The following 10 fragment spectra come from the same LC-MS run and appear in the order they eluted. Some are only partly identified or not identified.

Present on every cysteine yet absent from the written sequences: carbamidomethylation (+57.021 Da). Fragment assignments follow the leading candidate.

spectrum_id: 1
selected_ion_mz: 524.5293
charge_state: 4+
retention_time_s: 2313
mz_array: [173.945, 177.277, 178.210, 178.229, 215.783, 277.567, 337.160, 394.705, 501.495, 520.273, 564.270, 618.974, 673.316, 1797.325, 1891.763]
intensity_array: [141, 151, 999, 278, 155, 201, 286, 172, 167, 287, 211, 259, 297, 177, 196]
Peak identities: y6 673.316, y6^2+ 337.160, y10^2+ 564.270, precursor-17^4+ 520.273
Potential peptides:
1. K(+114.04)LALKYHPDKNPNEGEK (30%)
2. KLALK(+114.04)YHPDKNPNEGEK (25%)
The peaks do not settle the modification site.
Precursor neutral mass: 2094.088 Da

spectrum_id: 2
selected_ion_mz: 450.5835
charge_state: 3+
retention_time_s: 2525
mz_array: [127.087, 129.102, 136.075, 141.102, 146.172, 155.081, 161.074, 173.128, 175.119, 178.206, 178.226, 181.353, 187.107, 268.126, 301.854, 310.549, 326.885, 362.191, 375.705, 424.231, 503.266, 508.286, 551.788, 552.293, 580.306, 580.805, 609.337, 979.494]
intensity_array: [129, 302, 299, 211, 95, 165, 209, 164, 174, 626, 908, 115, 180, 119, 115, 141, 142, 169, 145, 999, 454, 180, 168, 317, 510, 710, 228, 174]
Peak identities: y1 175.119, y4 508.286, y5 609.337, y8 979.494, b7^2+ 503.266, Y immonium 136.075
Potential peptides:
1. KK(+114.04)PCITYGLR (60%)
2. K(+114.04)KPCITYGLR (40%)
The peaks do not settle the modification site.
Source protein: Cytosolic non-specific dipeptidase (CNDP2, Q96KP4)
Precursor neutral mass: 1348.729 Da

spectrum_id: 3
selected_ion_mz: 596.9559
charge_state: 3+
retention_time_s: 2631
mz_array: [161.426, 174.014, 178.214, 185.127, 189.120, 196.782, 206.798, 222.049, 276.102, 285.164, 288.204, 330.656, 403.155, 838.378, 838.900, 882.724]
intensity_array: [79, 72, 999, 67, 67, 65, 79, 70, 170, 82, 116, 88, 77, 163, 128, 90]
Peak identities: y2 288.204, y13^2+ 838.378, b2 185.127
Potential peptides:
1. IASK(+114.04)YDHQAEEDLR (60%)
Precursor neutral mass: 1787.846 Da

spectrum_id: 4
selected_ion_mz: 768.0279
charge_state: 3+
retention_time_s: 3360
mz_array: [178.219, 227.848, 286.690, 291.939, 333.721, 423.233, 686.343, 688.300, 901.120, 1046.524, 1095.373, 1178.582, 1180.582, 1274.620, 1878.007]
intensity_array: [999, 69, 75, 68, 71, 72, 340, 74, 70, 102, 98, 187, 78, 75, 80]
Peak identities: y7^2+ 423.233, y9 1046.524, y11 1274.620, y12^2+ 686.343, b5 688.300
Potential peptides:
1. ENMAK(+114.04)ENPPMNSPCQITVK (90%)
Share of listed intensity explained: 27%
Bonds covered: 5 of 18
Source protein: Ubiquitin carboxyl-terminal hydrolase 16 (USP16, Q9Y5T5)
Precursor neutral mass: 2301.062 Da

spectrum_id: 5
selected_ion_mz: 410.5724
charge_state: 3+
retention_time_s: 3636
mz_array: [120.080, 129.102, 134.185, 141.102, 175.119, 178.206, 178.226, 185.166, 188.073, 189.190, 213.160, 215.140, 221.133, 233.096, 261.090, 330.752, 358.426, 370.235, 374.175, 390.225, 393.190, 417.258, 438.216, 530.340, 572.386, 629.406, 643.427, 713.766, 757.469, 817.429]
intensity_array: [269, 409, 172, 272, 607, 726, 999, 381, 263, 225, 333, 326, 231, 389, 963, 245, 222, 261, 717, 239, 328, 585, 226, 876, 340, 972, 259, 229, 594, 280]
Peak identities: y1 175.119, y2 417.258, y3 530.340, y4 629.406, y5 757.469, b2 261.090, b3 374.175, a2 233.096, LV-28 internal 185.166, LV internal 213.160
Potential peptides:
1. MELVQVLK(+114.04)R (99%)
Share of listed intensity explained: 50%
Bonds covered: 7 of 8
Source protein: NADH dehydrogenase [ubiquinone] 1 alpha subcomplex subunit 12 (NDUFA12, Q9UI09)
Precursor neutral mass: 1228.695 Da

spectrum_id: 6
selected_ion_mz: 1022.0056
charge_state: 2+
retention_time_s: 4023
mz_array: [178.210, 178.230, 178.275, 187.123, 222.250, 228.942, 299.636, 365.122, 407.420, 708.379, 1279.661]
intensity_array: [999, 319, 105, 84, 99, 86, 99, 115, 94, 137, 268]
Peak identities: y6 708.379, y10 1279.661
Potential peptides:
1. LSEDYGVLK(+114.04)TDEGIAYR (60%)
Precursor neutral mass: 2041.997 Da

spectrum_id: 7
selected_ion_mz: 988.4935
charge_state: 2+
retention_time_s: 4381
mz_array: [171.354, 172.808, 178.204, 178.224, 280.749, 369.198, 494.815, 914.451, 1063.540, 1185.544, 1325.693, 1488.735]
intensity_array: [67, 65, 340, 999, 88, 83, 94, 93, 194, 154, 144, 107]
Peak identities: y10 1063.540, y12 1325.693, y13 1488.735
Potential peptides:
1. SSK(+114.04)AYYVLSDAAMSLQK (60%)
Precursor neutral mass: 1974.972 Da

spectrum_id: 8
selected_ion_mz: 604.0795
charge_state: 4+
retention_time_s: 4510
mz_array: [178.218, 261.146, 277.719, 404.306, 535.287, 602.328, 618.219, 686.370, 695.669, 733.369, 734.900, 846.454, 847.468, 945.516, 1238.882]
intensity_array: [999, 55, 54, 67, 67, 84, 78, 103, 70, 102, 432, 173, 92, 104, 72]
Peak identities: y5 535.287, y10^2+ 602.328, y12^2+ 686.370, y13^2+ 734.900, b6 733.369, b7 846.454, b8 945.516
Potential peptides:
1. YLHVGYIVPPAPEK(+114.04)SIVGMTK (85%)
Share of listed intensity explained: 42%
Bonds covered: 6 of 20
Source protein: Sorting nexin-2 (SNX2, O60749)
Precursor neutral mass: 2412.289 Da

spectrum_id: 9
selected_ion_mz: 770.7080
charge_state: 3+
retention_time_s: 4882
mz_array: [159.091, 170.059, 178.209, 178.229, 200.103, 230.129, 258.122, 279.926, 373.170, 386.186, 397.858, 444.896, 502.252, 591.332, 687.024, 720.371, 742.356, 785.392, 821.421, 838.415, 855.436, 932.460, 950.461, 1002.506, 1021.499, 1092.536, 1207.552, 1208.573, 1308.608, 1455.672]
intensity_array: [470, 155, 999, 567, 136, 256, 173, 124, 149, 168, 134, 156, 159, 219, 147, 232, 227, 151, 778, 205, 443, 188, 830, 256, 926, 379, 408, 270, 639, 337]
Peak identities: y4 591.332, y5 720.371, y6 821.421, y7 950.461, y8 1021.499, y9 1092.536, y10 1207.552, y11 1308.608, y12 1455.672, b2 258.122, b3 386.186, b6 742.356, b7 855.436, b8 1002.506, y7-18 932.460, y8-18^2+ 502.252, b7-17 838.415, a2 230.129, AQ internal 200.103, AAET internal 373.170, W immonium 159.091
Potential peptides:
1. WAQQLDLFTDAAETEK(+114.04)MAK (99%)
Share of listed intensity explained: 74%
Bonds covered: 12 of 18
Source protein: Glycerol kinase 5 (GK5, Q6ZS86)
Precursor neutral mass: 2309.102 Da

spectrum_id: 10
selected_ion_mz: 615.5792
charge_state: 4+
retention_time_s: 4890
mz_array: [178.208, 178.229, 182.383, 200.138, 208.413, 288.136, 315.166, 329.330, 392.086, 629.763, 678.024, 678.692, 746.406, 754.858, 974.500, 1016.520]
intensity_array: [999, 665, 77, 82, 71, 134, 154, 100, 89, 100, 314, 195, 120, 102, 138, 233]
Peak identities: y5 746.406, y17^2+ 1016.520, y17^3+ 678.024, b3 315.166
Potential peptides:
1. LSNLPGWSLKDGNAFLDK(+114.04)ELK (50%)
2. LSNLPGWSLK(+114.04)DGNAFLDKELK (5%)
The peaks do not settle the modification site.
Precursor neutral mass: 2458.288 Da

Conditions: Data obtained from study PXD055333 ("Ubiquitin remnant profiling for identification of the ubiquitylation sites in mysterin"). The sample derives from Homo sapiens. Recorded for this sample: strain: HEK293T; material: cells; extract: K-ε-GG ubiquitin remnant peptide enrichment. Enzymatic digestion was performed using trypsin. The instrument in this experiment was Orbitrap Fusion Lumos; ions were fragmented by HCD.